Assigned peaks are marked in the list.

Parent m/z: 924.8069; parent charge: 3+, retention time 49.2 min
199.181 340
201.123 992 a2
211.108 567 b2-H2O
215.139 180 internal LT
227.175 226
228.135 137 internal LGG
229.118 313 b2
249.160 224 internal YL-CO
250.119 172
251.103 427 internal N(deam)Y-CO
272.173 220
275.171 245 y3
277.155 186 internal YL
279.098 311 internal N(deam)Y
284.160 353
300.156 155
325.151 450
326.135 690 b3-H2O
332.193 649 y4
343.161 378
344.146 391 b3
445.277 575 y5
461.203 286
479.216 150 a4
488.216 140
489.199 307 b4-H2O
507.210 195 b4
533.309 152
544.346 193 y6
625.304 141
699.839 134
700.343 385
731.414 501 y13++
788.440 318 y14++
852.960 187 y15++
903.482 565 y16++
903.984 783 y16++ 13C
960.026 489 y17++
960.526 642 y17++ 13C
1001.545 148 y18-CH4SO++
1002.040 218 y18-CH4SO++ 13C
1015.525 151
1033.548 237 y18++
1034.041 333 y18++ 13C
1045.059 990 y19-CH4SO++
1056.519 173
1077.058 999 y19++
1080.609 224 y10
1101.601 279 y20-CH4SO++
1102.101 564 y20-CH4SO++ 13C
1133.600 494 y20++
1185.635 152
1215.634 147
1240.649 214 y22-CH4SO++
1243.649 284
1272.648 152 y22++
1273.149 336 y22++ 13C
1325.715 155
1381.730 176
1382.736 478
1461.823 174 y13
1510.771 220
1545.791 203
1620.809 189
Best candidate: EVN(deam)YLSM(ox)LTENPQRPYYLVLGGAK - 75%; EVNYLSM(ox)LTENPQRPYYLVLGGAK via the M+1 peak - 10%
The extra dalton could be deamidation or an isotope peak.
Observed mass: 2771.399 Da

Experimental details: Sample details: organism: SEM1b microbial consortium (Ruminiclostridium thermocellum, Coprothermobacter proteolyticus, Methanothermobacter thermautotrophicus and others); material: cells from culture; medium: spruce cellulose medium; time: 38 h. Proteolytic enzyme: trypsin. Spectra were recorded on Q Exactive using HCD fragmentation.